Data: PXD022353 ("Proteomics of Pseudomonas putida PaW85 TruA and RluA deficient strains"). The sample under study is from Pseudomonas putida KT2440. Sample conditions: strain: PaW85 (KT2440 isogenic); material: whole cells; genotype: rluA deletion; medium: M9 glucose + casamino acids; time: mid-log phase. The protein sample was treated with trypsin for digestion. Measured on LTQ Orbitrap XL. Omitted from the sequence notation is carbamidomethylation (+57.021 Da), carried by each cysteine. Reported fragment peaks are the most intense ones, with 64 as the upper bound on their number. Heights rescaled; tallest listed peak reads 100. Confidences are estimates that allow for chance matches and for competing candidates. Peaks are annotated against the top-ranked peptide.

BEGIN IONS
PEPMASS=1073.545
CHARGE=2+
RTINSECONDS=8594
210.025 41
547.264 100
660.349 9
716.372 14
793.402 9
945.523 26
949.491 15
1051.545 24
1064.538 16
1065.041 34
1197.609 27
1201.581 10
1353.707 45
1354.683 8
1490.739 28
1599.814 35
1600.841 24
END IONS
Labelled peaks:
547.264  y5
660.349  y6
945.523  y9
1197.609  y11
1353.707  y13
1490.739  y14
793.402  b7
949.491  b9
1201.581  b11
1599.814  b15
1064.538  parent-H2O^2
1065.041  parent-NH3^2
Peptide call: TPALCLHGVHDSVVIPSMGR, 90%
Mods: only the fixed ones
Formula: C92H152N28O27S2
Explained intensity: 76%
Protein: Carboxylesterase 2 (estB, Q88NB6)
Residues: 158-177